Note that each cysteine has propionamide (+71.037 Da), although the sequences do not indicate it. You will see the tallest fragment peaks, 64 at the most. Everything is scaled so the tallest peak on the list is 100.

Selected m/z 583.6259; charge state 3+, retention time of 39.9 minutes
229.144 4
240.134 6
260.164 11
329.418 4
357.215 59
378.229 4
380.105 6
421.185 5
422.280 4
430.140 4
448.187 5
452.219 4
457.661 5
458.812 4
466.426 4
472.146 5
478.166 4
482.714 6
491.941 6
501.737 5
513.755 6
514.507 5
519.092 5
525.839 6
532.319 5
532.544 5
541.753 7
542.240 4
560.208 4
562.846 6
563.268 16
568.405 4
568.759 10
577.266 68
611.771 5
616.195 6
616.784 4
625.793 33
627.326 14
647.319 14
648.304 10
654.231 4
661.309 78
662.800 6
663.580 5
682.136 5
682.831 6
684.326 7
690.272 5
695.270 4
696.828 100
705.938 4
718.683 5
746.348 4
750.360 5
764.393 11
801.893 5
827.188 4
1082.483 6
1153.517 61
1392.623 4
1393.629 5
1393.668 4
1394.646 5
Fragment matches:
- y2, 260.164
- y3, 357.215
- b5, 627.326
- b6, 764.393
- b9, 1082.483
- b9(2+), 541.753
- b10, 1153.517
- b10(2+), 577.266
- b11(2+), 625.793
- b12(2+), 661.309
- b13, 1392.623
- b13(2+), 696.828
- b15(2+), 801.893
- b10-NH3(2+), 568.759
- b11-H2O(2+), 616.784
- int(APA), 240.134
- b13 M+1, 1393.629
Possible sequences:
- LNVHYHCSGAPAAPLQ - 0.99
Modifications: only the fixed ones; Calculated mass: 1747.8464 Da; Mass error: +5.4 ppm; Explained intensity: 65%; Cleavages seen: 9 of 15; Protein: Calcium/calmodulin-dependent protein kinase type II subunit gamma (CAMK2G, Q13555); Position in protein: 543-558; Protein's organism: Homo sapiens; Neutral mass: 1747.856 Da; Specificity: one end was not made by the enzyme; Order taken from the database: L1-Y5, C7-G9

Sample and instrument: In terms of species, the sample is from Homo sapiens. Conditions of this sample: material: cerebral cortex; clinical group: chronic traumatic encephalopathy; extract: sarkosyl-insoluble fraction. The digest was prepared with trypsin. The instrument in this experiment was timsTOF Pro.